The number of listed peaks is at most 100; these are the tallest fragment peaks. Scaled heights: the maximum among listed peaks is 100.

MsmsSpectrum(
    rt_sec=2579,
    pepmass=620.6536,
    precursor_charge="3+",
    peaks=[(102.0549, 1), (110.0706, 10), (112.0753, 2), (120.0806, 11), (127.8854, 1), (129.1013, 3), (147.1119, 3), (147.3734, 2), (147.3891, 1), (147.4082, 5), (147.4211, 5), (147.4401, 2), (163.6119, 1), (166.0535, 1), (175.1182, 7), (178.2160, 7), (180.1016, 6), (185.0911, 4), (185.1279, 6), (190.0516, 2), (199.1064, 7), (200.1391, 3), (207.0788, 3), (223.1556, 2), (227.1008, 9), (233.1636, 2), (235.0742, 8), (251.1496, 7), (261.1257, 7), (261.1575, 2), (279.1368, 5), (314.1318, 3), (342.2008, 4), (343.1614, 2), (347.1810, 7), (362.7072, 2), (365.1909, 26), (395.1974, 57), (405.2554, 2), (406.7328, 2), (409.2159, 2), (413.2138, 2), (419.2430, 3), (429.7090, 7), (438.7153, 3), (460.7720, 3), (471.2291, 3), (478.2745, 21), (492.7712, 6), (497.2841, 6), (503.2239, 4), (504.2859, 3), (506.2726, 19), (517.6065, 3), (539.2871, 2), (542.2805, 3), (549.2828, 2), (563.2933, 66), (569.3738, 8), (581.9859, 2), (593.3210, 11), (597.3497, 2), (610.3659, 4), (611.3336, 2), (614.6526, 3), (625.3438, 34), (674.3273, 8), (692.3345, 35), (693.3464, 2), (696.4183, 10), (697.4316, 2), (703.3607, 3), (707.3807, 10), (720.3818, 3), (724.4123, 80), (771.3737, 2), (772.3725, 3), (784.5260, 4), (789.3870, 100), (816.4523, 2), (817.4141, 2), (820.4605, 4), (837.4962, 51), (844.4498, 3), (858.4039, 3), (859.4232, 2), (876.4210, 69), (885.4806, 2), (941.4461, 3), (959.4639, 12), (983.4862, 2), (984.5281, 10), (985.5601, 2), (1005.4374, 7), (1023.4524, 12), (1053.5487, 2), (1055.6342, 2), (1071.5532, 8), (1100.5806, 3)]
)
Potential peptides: {"NLHIFVIM(ox)SPEGPSFR": 0.99}
Modifications: oxidation on M8
Theoretical neutral mass: 1858.9400 Da
Error: -0.5 ppm
Backbone bonds with an ion: 12 of 15
Observed mass: 1858.939 Da
Residues whose order the peaks leave open: N1-H3, S14-F15
Peaks accounted for: 789.3870 y7 | 724.4123 b6 | 876.4210 y8 | 563.2933 y5 | 395.1974 y7^2 | 837.4962 b7 | 692.3345 y6 | 625.3438 b5 | 365.1909 b3 | 478.2745 b4 | 506.2726 y4 | 959.4639 y9-64 | 1023.4524 y9 | 120.0806 Imm-F | 110.0706 Imm-H | 707.3807 b6-17 | 984.5281 b8 | 696.4183 a6 | 227.1008 int PE | 674.3273 y6-18 | 1071.5532 b9 | 235.0742 int M(ox)S | 429.7090 y8-18^2 | 261.1257 int IM(ox) | 175.1182 y1 | 251.1496 int LH | 199.1064 int PE-28 | 1005.4374 y9-18 | 347.1810 b3-18 | 492.7712 b8^2 | 497.2841 int HIFV | 503.2239 y9-18^2 | 185.0911 int SP | 820.4605 b7-17 | 772.3725 y7-17 | 438.7153 y8^2 | 200.1391 a2 | 858.4039 y8-18 | 314.1318 int SPE | 207.0788 int M(ox)S-28 | 614.6526 parent-18^3 | 409.2159 y3 | 697.4316 a6 iso1 | 1053.5487 b9-18 | 597.3497 a5 | 771.3737 y7-18 | 693.3464 y6 iso1 | 223.1556 int LH-28 | 261.1575 int IF | 233.1636 int IF-28 | 362.7072 b6^2 | 102.0549 Imm-E

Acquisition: Conditions of this sample: run type: standard; material: synthetic tryptic peptide pool. Spectra were acquired by HCD fragmentation; the instrument was Orbitrap Fusion ETD. These are synthetic peptides, not a digest.